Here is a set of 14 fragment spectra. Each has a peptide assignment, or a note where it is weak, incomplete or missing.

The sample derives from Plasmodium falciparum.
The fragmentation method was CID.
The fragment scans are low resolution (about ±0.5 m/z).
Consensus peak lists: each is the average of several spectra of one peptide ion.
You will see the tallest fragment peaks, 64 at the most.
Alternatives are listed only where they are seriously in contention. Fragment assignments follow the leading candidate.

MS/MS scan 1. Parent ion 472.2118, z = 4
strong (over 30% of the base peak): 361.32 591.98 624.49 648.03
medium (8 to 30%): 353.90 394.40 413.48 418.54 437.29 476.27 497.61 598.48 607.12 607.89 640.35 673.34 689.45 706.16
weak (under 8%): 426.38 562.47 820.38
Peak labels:
y2 361.32
y3 476.27
y9^3+ 394.40
y10^2+ 648.03
b5 591.98
b6^2+ 353.90
b11^2+ 624.49
b6 or b12^2+ 706.16
Best match: YKGNENFDHAAYDWR (good, 90%)
Backbone bonds with an ion: 5 of 14

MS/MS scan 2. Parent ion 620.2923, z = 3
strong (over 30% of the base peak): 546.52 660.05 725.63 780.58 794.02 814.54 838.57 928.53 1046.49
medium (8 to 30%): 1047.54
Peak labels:
y7 928.53
y8^2+ 546.52
y10^2+ 660.05
b9 1046.49
b9 13C 1047.54
Best match: GKTS[Phospho]SNIYDYFLDKK (speculative, 35%); GKT[Phospho]SSNIYDYFLDKK (speculative, 30%); GKTSS[Phospho]NIYDYFLDKK (speculative, 20%)
The peaks do not settle the modification site.

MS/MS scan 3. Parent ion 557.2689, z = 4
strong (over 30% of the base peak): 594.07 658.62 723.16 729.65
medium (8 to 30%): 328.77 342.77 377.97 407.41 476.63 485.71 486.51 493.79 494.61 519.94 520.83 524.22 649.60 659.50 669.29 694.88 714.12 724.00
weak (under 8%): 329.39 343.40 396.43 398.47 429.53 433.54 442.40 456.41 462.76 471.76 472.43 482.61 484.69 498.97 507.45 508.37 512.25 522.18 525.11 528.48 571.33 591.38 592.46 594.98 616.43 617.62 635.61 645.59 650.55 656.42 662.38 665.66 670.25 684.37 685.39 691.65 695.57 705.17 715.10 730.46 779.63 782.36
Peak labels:
y5 616.43
y6 729.65
y8^2+ 493.79
y10^2+ 594.07
y11^2+ 658.62
y12^2+ 723.16
b6 669.29
b7 782.36
b9^2+ 520.83
b6-98 571.33
b7-98 684.37
b7-98^2+ 342.77
b8-98^2+ 407.41
b9-98^2+ 471.76
b10-98^2+ 507.45
b6 13C 670.25
y6 13C 730.46
Best match: GS[Phospho]KNSDIEEAEEKLNEILK (tentative, 55%); GSKNS[Phospho]DIEEAEEKLNEILK (tentative, 45%)
The peaks do not settle the modification site.

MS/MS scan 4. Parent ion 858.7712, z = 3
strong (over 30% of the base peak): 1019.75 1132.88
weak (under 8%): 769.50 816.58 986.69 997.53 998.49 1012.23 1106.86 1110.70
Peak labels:
y8 997.53
y9 1110.70
y18^2+ 1019.75
y20^2+ 1132.88
y8 13C 998.49
Best match: YFILSDSLPLDSLLVEDTT[Phospho]PKK (tentative, 40%); YFILSDSLPLDSLLVEDT[Phospho]TPKK (speculative, 10%); YFILSDSLPLDS[Phospho]LLVEDTTPKK (speculative, 5%)
The peaks do not settle the modification site.

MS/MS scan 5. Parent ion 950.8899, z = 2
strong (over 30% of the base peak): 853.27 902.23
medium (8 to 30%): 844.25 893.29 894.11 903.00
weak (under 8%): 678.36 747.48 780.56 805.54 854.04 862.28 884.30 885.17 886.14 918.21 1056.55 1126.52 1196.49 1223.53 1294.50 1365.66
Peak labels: none
Best match: no reliable match

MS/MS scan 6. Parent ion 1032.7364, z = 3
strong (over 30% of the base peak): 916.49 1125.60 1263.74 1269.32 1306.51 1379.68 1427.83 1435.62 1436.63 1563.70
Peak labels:
y25^2+ 1427.83
b11 1306.51
b12 1435.62
b13 1563.70
b23-98^2+ 1263.74
b12 13C 1436.63
Best match: NQDNNSNKYNNEQNGGYESDGNS[Phospho]PNSR (speculative, 35%); NQDNNSNKYNNEQNGGYESDGNSPNS[Phospho]R (speculative, 10%); NQDNNSNKYNNEQNGGYES[Phospho]DGNSPNSR (speculative, 5%)
The peaks do not settle the modification site.

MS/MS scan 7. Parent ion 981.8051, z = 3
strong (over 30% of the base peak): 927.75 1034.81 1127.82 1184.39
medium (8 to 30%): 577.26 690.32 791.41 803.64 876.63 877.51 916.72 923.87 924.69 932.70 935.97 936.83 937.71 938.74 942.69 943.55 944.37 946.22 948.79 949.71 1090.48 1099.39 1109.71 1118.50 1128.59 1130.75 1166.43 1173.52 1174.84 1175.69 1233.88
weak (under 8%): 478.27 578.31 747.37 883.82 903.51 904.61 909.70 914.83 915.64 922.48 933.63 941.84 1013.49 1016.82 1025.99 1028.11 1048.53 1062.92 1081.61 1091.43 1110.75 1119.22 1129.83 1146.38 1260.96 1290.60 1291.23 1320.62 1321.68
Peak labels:
y6 791.41
y13^2+ 803.64
y15^2+ 927.75
y17^2+ 1034.81
y18^2+ 1099.39
y20^2+ 1184.39
y21^2+ 1233.88
y22^2+ 1290.60
y24^3+ 944.37
b4 478.27
b5 577.26
b7 747.37
b10 1090.48
b11-18 1173.52
b12-18 1320.62
y5 or b6 690.32
b20^2+ or y19^2+ 1127.82
b5 13C 578.31
b10 13C 1091.43
b12-18 13C 1321.68
Best match: [Acetyl]-ASYNVLGELTTFNEDETIITHQYSR (good, 90%)
Backbone bonds with an ion: 9 of 24

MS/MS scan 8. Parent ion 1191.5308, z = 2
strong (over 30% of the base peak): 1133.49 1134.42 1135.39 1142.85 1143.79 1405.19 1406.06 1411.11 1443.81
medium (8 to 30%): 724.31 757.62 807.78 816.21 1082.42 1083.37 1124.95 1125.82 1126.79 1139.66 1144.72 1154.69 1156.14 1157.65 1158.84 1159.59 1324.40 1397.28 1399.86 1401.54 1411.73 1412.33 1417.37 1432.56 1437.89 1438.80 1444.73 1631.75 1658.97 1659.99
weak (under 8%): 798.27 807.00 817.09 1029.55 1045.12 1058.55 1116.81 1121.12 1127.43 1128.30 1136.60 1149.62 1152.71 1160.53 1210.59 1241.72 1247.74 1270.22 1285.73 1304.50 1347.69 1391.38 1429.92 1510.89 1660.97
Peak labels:
y10 1133.49
y11 1247.74
y15 1658.97
b6 724.31
a13 1432.56
p-98^2+ 1142.85
y15 13C 1659.99
Best match: HS[Phospho]SSNMPSLNNPNQFNSVSLK (speculative, 20%); HSS[Phospho]SNMPSLNNPNQFNSVSLK (speculative, 20%); HSSS[Phospho]NMPSLNNPNQFNSVSLK (speculative, 15%)
The peaks do not settle the modification site.

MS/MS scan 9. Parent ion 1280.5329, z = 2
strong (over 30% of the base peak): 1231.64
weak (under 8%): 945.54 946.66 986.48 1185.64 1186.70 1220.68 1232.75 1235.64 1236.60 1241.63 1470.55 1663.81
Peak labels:
y13-98 1663.81
b10-18 1185.64
p-98^2+ 1231.64
Best match: NNINDEVYKLGS[Phospho]FEYEEEC[Carbamidomethyl]K (tentative, 55%)

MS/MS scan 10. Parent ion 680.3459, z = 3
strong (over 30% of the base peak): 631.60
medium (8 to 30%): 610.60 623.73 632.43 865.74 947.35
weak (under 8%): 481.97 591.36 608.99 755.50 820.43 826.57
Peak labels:
y5 591.36
y8^2+ 481.97
y10^2+ 610.60
y15^3+ 623.73
b7 820.43
b15^2+ 865.74
b16^2+ 947.35
b16^3+ 631.60
Best match: LGYNEKDKEHAYAPIYK (good, 90%)
Backbone bonds with an ion: 6 of 16

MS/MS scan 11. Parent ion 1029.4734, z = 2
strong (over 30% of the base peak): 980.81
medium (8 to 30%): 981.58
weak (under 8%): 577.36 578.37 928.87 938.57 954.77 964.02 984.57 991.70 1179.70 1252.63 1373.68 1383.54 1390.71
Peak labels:
y5 577.36
y12 1390.71
b11 1252.63
y17-18^2+ 964.02
p-98^2+ 980.81
y5 13C 578.37
Best match: ISNSVS[Phospho]PLKDMNDIMSAR (speculative, 30%); ISNS[Phospho]VSPLKDMNDIMSAR (speculative, 15%); IS[Phospho]NSVSPLKDMNDIMSAR (speculative, 15%)
The peaks do not settle the modification site.

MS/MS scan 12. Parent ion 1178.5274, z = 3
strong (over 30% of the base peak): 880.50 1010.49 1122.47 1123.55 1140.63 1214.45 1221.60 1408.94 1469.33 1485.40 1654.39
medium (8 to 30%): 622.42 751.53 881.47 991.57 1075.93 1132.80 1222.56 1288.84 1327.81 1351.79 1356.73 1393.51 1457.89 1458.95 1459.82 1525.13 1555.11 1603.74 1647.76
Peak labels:
y6 622.42
y7 751.53
y8 880.50
y10 1122.47
y11 1221.60
y22^2+ 1288.84
y26^2+ 1525.13
y28^2+ 1603.74
b23^2+ 1327.81
b26^2+ 1485.40
y9-18 991.57
y15-98 1647.76
y24-18^2+ 1408.94
y28-98^2+ 1555.11
b22-98^2+ 1214.45
y8 13C 881.47
y10 13C 1123.55
y11 13C 1222.56
Best match: VEVASITEEVEEEEKSVS[Phospho]EEVLEEEGSTTEK (speculative, 35%); VEVASITEEVEEEEKS[Phospho]VSEEVLEEEGSTTEK (speculative, 35%); VEVAS[Phospho]ITEEVEEEEKSVSEEVLEEEGSTTEK (speculative, 10%); VEVASIT[Phospho]EEVEEEEKSVSEEVLEEEGSTTEK (speculative, 5%)
The peaks do not settle the modification site.

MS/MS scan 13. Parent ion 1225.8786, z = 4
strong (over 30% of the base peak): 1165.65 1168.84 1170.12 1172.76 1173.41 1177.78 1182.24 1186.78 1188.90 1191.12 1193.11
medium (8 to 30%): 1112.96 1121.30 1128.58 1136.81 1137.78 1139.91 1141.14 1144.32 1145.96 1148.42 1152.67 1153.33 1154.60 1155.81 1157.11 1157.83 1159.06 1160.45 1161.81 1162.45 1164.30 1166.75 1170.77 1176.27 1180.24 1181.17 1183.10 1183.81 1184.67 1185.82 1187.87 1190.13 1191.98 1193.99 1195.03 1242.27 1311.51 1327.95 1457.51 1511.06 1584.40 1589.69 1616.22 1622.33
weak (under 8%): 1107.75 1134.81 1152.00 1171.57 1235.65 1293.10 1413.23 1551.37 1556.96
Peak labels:
y17^2+ 1162.45
b23^2+ 1616.22
Best match: AW[Oxidation]LYLNC[Carbamidomethyl]AYYFFY[Phospho]K[Acetyl]LYFLLFVFFFLFK[Acetyl]W[Oxidation]LTFKIIR (speculative, 15%); AW[Oxidation]LYLNC[Carbamidomethyl]AYYFFYK[Acetyl]LY[Phospho]FLLFVFFFLFK[Acetyl]W[Oxidation]LTFKIIR (speculative, 15%); AW[Oxidation]LYLNC[Carbamidomethyl]AYY[Phospho]FFYK[Acetyl]LYFLLFVFFFLFK[Acetyl]W[Oxidation]LTFKIIR (speculative, 15%); AW[Oxidation]LYLNC[Carbamidomethyl]AYYFFYK[Acetyl]LYFLLFVFFFLFK[Acetyl]W[Oxidation]LT[Phospho]FKIIR (speculative, 5%)
The peaks do not settle the modification site.

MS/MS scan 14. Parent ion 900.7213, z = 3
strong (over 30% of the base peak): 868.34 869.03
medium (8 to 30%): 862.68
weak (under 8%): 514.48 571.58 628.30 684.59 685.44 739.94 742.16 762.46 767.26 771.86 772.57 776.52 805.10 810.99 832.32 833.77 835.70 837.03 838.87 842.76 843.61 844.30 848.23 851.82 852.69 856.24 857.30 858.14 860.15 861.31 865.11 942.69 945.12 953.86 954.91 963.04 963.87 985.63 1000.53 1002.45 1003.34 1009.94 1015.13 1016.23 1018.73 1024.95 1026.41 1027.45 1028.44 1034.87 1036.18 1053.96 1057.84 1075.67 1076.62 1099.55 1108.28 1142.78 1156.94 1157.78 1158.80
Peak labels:
y8 1027.45
p-98^3+ 868.34
y8 13C 1028.44
Best match: [Acetyl]-MDVYKEENS[Phospho]DLLNHQEEEISR (good, 95%)
Backbone bonds with an ion: 1 of 20